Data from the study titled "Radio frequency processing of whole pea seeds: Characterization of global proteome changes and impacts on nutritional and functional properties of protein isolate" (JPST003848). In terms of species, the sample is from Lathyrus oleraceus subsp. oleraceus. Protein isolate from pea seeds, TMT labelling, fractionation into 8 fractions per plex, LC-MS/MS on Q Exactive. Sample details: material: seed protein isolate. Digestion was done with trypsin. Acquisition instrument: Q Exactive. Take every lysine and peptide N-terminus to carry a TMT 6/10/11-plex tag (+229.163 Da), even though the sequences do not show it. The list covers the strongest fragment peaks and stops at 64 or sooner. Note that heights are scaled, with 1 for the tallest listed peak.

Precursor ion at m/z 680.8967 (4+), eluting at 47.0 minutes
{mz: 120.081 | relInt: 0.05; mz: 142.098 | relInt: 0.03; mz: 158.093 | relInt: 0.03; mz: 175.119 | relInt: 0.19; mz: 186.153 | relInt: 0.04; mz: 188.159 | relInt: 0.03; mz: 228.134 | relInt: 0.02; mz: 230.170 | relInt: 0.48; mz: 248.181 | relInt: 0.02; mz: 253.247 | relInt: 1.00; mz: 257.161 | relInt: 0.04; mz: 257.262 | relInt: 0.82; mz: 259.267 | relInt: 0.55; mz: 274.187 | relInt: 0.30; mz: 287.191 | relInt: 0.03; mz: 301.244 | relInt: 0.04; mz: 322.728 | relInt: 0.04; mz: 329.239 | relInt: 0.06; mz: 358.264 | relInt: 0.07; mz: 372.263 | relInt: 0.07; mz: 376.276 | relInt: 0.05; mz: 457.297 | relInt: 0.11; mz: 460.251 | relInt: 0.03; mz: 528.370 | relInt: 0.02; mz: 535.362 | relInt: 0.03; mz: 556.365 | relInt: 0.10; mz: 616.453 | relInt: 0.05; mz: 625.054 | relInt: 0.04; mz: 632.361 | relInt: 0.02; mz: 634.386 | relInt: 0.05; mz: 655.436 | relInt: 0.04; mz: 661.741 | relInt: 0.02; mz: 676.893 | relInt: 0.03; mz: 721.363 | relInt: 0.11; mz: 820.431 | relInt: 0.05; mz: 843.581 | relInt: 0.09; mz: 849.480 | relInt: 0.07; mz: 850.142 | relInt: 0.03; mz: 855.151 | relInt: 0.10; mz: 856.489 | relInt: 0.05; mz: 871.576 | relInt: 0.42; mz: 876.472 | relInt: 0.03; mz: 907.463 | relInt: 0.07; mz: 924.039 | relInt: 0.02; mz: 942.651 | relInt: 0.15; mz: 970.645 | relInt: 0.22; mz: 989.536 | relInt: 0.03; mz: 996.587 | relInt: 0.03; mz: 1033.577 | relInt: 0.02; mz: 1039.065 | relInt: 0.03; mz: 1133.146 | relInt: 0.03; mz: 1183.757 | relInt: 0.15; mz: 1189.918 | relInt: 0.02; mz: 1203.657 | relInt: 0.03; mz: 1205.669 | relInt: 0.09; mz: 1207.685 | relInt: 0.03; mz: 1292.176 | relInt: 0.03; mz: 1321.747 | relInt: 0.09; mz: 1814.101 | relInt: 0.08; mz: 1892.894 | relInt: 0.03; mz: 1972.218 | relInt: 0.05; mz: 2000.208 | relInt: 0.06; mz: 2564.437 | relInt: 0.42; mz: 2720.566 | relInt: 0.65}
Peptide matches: {"GKVQVVNSEGKSVFNGEVR": 0.99}
Precursor error: -0.5 ppm
Intensity explained: 47%
Cleavages seen: 14 of 18
Source protein: Cupin type-1 domain-containing protein (KIW84_032049, A0A9D4XTC5)
Residues: 457-475
Precursor neutral mass: 2719.558 Da
What each peak is: 2720.566 -> precursor, 230.170 -> cleaved tag, 871.576 -> b4, 274.187 -> y2, 970.645 -> b5, 175.119 -> y1, 1183.757 -> b7, 942.651 -> a5, 721.363 -> y6, 843.581 -> a4, 1321.747 -> y10, 1814.101 -> b11, 907.463 -> y8, 372.263 -> b3²⁺, 2000.208 -> b13, 634.386 -> b12³⁺, 1972.218 -> a13, 120.081 -> imm(F), 820.431 -> y7, 616.453 -> a2, 322.728 -> b2²⁺, 257.161 -> y2-NH3, 535.362 -> b6²⁺, 287.191 -> b1, 158.093 -> y1-NH3, 460.251 -> y4, 989.536 -> y16²⁺, 1039.065 -> y17²⁺